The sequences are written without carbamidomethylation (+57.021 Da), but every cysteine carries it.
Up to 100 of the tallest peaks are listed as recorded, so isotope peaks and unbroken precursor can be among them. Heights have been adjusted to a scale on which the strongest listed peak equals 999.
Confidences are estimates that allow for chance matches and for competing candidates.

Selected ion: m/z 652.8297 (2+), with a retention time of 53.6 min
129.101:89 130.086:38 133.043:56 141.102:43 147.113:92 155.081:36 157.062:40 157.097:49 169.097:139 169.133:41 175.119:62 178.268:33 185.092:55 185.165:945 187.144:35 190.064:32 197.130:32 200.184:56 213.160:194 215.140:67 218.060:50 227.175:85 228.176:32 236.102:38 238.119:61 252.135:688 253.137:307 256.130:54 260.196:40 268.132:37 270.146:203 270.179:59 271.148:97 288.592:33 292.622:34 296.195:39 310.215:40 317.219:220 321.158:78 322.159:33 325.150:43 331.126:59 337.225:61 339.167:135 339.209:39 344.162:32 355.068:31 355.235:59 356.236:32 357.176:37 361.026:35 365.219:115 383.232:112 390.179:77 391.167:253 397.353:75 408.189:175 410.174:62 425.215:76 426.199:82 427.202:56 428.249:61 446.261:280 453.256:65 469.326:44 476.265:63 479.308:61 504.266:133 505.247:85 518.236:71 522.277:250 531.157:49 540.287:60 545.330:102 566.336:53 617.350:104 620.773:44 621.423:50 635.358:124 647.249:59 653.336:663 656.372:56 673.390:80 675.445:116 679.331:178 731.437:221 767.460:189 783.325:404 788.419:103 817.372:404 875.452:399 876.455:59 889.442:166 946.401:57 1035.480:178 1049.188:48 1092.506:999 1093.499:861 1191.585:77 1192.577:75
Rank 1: LVGCSDQVEGLK
How sure: almost certain, 99%
Monoisotopic mass: 1303.6442 Da | Precursor mass error: +0.5 ppm | Explained intensity: 33% | Cleavages seen: 11 of 11 | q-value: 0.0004
Interpreted peaks:
- y1, 147.113
- y2, 260.196
- y3, 317.219
- y4, 446.261
- y5, 545.330
- y6, 673.390
- y7, 788.419
- y8, 875.452
- y9, 1035.480
- y9^2, 518.236
- y10, 1092.506
- y11, 1191.585
- b2, 213.160
- b3, 270.179
- y1-NH3, 130.086
- y4-H2O, 428.249
- y6-NH3, 656.372
- a2, 185.165
- SDQ internal, 331.126
- QVE-H2O internal, 339.167
- QVE internal, 357.176
- immonium C(cam), 133.043
- y8 iso1, 876.455

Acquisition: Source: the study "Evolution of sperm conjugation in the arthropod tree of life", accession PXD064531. Experimental condition: organism: Lepyronia quadrangularis; material: spermatostyles (pooled from several males); extract: SDS-PAGE gel slice, in-gel tryptic digest; fraction: gel slice 1. Proteins were subjected to digestion with trypsin. The mass spectrometer was Orbitrap Fusion Lumos.